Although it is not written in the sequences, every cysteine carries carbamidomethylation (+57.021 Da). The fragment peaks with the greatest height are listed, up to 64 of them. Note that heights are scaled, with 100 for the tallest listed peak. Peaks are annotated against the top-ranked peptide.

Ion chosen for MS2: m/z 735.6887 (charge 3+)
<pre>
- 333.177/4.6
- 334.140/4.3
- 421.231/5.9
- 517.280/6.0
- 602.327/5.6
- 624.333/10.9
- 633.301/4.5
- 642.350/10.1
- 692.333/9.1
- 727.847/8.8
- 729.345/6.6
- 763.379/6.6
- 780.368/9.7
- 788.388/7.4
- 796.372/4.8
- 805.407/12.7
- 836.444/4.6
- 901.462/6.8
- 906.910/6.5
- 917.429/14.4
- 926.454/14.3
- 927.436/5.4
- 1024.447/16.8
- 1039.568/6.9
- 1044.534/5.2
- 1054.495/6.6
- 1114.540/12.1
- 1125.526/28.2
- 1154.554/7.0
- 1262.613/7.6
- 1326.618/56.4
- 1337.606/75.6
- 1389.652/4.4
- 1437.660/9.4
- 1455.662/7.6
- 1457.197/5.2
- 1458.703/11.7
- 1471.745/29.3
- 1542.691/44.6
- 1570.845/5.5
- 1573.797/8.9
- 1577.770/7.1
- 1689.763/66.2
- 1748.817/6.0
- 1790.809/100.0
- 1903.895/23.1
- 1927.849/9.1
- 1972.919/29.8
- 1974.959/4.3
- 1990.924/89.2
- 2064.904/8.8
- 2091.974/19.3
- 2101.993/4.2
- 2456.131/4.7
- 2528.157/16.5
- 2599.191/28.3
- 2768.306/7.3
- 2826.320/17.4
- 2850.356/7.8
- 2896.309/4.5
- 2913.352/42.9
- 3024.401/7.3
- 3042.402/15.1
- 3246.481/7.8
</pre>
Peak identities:
517.280	y4
836.444	y6
1114.540	y8
1326.618	y10
1455.662	y11
1542.691	y12
1689.763	y13
1790.809	y14
1903.895	y15
1990.924	y16
2091.974	y17
1437.660	y11-H2O
1972.919	y16-H2O
1927.849	b16-H2O
Call: LTSLTFSEPDYDRYPCLK (confidence 99%)
PTMs: only the fixed ones
Elemental formula: C99H149N23O32S
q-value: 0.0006
Source protein: 1-deoxy-D-xylulose 5-phosphate reductoisomerase (ispC, A0A7H8U8R1)
Location: 302-319
Taxon: Enterobacter cloacae
Precursor neutral mass: 2204.044 Da
Order not fixed by the main ion series: P9-D10, Y11-D12, R13-Y14, P15-K18

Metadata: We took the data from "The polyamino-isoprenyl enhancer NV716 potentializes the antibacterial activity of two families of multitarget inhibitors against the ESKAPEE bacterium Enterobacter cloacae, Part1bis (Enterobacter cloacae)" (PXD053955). Sample species: Enterobacter cloacae. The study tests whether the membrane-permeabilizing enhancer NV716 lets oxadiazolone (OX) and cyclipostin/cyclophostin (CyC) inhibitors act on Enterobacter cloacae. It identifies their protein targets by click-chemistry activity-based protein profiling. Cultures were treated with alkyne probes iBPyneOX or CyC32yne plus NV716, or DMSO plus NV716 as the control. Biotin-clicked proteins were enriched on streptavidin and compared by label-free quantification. Sample details: strain: ATCC 23355; material: cell lysate; extract: streptavidin enrichment of click-labelled proteins. Digest: trypsin. Instrument | Q Exactive Plus. Peaks come from MaxQuant's processed lists, in which most multiply charged fragments are given as 1+.